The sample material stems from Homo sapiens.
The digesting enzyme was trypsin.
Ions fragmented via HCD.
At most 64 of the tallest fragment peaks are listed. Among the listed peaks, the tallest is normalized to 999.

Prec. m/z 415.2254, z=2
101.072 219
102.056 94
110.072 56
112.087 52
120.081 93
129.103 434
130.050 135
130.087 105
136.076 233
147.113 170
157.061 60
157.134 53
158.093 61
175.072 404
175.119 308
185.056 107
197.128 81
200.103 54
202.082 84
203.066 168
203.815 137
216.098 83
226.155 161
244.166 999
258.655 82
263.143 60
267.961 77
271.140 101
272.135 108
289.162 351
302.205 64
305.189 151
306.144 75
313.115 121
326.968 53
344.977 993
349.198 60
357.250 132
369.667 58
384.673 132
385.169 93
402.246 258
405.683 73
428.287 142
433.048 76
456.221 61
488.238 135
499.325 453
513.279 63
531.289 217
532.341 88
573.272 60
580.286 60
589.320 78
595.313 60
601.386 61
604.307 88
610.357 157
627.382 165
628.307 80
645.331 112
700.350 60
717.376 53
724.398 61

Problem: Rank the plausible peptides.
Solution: DSQAALPK
Estimated probability: 99%

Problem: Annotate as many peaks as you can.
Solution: imm(Q) at 101.072, y1-H2O+ at 129.103, y1-NH3+ at 130.087, y1+ at 147.113, a2+ at 175.072, b2-H2O+ at 185.056, b2+ at 203.066, y2-H2O+ at 226.155, y2+ at 244.166, int QAA at 271.140, b3-H2O+ at 313.115, y7-NH3++ at 349.198, y3+ at 357.250, y4+ at 428.287, y5+ at 499.325, y6-NH3+ at 610.357, y6+ at 627.382
Likely also present: TKEEINELNR (3+), giving y1+ at 175.119, y2+ at 289.162, y3+ at 402.246, b4+ at 488.238, y4+ at 531.289, y5+ at 645.331